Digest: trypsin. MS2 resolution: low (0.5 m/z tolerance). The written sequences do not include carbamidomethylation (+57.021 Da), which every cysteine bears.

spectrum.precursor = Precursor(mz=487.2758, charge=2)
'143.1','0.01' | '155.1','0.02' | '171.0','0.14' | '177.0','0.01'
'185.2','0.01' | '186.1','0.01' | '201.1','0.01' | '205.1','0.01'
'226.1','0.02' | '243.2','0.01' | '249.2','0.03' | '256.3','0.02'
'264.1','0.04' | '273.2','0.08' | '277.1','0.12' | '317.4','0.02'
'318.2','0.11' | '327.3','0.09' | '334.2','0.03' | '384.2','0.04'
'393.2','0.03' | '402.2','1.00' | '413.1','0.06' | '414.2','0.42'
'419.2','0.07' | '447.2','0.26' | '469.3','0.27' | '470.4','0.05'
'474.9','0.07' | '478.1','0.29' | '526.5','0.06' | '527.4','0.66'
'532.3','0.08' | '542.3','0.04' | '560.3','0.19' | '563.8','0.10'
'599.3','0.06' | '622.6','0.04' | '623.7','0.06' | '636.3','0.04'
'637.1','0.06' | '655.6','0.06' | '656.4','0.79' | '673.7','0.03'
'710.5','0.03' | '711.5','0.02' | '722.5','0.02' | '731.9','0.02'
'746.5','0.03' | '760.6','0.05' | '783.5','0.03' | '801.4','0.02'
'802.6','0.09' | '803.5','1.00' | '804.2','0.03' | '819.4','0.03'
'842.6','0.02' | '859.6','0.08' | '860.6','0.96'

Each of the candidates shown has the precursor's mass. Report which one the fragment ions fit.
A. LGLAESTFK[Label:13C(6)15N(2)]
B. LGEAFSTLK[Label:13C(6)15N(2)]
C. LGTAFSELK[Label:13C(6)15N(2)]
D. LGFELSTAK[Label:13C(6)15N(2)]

Option D. b and y ions matched to peaks: 6 for A, 6 for B, 6 for C and 15 for D.

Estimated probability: 0.99
Peak identities: 803.5 (y7), 402.2 (y7^2), 860.6 (y8), 656.4 (y6), 527.4 (y5), 414.2 (y4), 478.1 (parent-18^2), 447.2 (b4), 560.3 (b5), 171.0 (b2), 318.2 (b3), 327.3 (y3), 532.3 (a5), 542.3 (b5-18), 819.4 (b8), 226.1 (y2), 801.4 (b8-18), 155.1 (y1)